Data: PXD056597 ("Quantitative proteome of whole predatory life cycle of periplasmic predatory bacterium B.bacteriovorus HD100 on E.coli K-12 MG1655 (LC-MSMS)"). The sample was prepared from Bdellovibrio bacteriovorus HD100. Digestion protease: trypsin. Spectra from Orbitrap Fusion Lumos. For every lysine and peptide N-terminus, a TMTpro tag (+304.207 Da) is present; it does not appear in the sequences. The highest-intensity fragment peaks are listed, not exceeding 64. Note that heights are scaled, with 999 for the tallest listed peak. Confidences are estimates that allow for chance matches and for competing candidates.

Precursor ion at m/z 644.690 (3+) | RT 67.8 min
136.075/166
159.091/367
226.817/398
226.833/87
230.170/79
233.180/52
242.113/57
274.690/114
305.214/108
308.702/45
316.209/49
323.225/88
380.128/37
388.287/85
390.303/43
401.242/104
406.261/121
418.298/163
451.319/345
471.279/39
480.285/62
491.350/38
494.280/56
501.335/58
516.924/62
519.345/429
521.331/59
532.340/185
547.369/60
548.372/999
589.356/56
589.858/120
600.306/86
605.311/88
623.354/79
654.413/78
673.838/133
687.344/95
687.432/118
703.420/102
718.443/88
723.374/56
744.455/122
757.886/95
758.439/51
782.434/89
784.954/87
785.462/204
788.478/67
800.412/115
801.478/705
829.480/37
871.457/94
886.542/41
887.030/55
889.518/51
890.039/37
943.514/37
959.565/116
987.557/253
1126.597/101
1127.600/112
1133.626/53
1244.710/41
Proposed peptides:
1) TLPAGGWYSM(+15.99)PK [near certain]
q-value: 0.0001
Protein match: Electron transfer flavoprotein-ubiquinone oxidoreductase (etf-QO, Q6MPB3)
Location: 322-333
Species: Bdellovibrio bacteriovorus
Neutral mass: 1931.048 Da
Ion assignments:
136.075/166 = imm(Y)
159.091/367 = imm(W)
226.817/398 = ?
226.833/87 = ?
230.170/79 = ?
233.180/52 = ?
242.113/57 = ?
274.690/114 = y2^2
305.214/108 = cleaved tag
308.702/45 = ?
316.209/49 = ?
323.225/88 = ?
380.128/37 = ?
388.287/85 = ?
390.303/43 = ?
401.242/104 = ?
406.261/121 = b1
418.298/163 = ?
451.319/345 = y1
471.279/39 = ?
480.285/62 = ?
491.350/38 = a2
494.280/56 = ?
501.335/58 = b2-18
516.924/62 = ?
519.345/429 = b2
521.331/59 = ?
532.340/185 = ?
547.369/60 = ?
548.372/999 = y2
589.356/56 = ?
589.858/120 = ?
600.306/86 = ?
605.311/88 = ?
623.354/79 = parent-64^3
654.413/78 = ?
673.838/133 = ?
687.344/95 = ?
687.432/118 = b4
703.420/102 = ?
718.443/88 = y4-64
723.374/56 = ?
744.455/122 = b5
757.886/95 = ?
758.439/51 = ?
782.434/89 = y4
784.954/87 = ?
785.462/204 = ?
788.478/67 = ?
800.412/115 = ?
801.478/705 = b6
829.480/37 = ?
871.457/94 = ?
886.542/41 = ?
887.030/55 = ?
889.518/51 = ?
890.039/37 = ?
943.514/37 = ?
959.565/116 = a7
987.557/253 = b7
1126.597/101 = ?
1127.600/112 = ?
1133.626/53 = ?
1244.710/41 = ?